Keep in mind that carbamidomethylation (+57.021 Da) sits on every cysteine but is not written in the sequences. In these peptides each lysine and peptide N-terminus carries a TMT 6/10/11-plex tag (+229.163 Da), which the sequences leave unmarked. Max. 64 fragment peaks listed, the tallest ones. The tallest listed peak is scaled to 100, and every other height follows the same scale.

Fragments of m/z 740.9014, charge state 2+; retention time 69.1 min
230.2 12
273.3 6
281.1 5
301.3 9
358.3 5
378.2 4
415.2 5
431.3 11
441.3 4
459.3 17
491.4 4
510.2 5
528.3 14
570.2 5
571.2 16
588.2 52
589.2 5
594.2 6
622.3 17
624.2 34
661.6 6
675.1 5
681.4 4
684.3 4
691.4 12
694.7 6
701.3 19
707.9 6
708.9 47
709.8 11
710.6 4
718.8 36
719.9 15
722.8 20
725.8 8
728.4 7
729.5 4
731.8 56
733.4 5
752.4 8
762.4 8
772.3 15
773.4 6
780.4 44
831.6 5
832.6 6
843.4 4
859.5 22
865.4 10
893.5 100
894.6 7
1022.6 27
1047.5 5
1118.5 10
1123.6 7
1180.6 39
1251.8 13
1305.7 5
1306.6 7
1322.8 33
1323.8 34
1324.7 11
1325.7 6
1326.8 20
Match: AGTYSALPGASTR (prob. 99%)
PTMs: only the fixed ones; Monoisotopic mass: 1479.7884 Da; Explained intensity: 56%; From protein: Tyrosine-protein kinase ephrin type A/B receptor-like domain-containing protein (PAPYR_8490, A0ABQ8UAH5); Residues the ladder does not order: P8-G9, S11-T12
Fragment ions:
- a1+, 273.3
- b1+, 301.3
- b2+, 358.3
- a3+, 431.3
- b3-H2O+, 441.3
- b3+, 459.3
- y6-NH3+, 571.2
- y6+, 588.2
- y6+ isotope, 589.2
- a4+, 594.2
- b4+, 622.3
- a5+, 681.4
- b5-H2O+, 691.4
- y7+, 701.3
- precursor-H2O++, 731.8
- a6+, 752.4
- b6-H2O+, 762.4
- y8+, 772.3
- y8+ isotope, 773.4
- b6+, 780.4
- y9+, 859.5
- b7+, 893.5
- b7+ isotope, 894.6
- y10+, 1022.6
- b9+, 1047.5
- b10+, 1118.5
- y11+, 1123.6
- y12+, 1180.6
- b12+, 1306.6

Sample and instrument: Sampled organism(s): Paratrimastix pyriformis. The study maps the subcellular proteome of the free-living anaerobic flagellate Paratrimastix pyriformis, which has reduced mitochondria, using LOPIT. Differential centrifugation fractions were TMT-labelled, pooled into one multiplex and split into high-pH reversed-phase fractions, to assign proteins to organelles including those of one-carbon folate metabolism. Experimental condition: material: cells; tmt channels: differential centrifugation subcellular fractions (LOPIT). Protease: trypsin. The peptide ions were fragmented by CID; the mass spectrometer was Orbitrap Fusion. MS2 resolution: low (0.5 m/z tolerance).